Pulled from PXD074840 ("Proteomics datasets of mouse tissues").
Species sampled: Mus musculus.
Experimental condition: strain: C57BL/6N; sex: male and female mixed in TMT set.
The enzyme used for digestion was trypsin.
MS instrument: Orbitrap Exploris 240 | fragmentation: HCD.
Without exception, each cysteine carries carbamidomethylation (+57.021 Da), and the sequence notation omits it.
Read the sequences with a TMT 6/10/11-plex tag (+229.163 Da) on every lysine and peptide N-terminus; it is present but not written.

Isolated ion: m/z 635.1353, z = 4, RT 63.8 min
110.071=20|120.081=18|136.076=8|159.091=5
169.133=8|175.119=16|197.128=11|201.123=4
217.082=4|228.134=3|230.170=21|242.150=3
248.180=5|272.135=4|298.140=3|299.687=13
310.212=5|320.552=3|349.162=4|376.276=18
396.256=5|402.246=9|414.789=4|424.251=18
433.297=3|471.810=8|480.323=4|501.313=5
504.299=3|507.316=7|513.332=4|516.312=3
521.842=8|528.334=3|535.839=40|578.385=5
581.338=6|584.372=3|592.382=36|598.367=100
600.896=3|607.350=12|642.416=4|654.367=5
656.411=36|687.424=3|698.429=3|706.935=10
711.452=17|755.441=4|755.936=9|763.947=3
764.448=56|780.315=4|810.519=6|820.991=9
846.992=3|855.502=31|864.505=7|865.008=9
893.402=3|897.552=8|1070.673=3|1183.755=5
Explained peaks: y1 +R = 175.119, y3 +IN = 402.246, y4 +V = 501.313, y5 +P = 598.367, y5²⁺ = 299.687, y6 +I = 711.452, y7 +V = 810.519, y8 +S = 897.552, b3²⁺ +KLQ = 414.789, b4²⁺ +N = 471.810, b5 +Q = 1070.673, b5²⁺ = 535.839, b6 +L = 1183.755, b6²⁺ = 592.382, b7²⁺ +Q = 656.411, b8²⁺ +T = 706.935, b9²⁺ +D = 764.448, b10²⁺ +L = 820.991, b11²⁺ +S = 864.505, y2-NH3 = 272.135, y5-NH3 = 581.338, b9-H2O²⁺ = 755.441, b9-NH3²⁺ = 755.936, b11-H2O²⁺ = 855.502, int(PV-CO) = 169.133, int(PV) = 197.128, int(LS) = 201.123, int(TD) = 217.082, int(IN) = 228.134, int(LQ) = 242.150, int(VIP) = 310.212, cleaved tag = 230.170, b11²⁺ M+1 = 865.008
Candidate: KLQNQLQTDLSVIPVINR 99%
Elemental formula: C107[13C]8H199N29[15N]2O32
Calculated mass: 2536.5107 Da
Mass error: +0.6 ppm
Backbone bonds with an ion: 14 of 17
Observed mass: 2536.512 Da
Stretches of unproven order: K1-Q3, I16-N17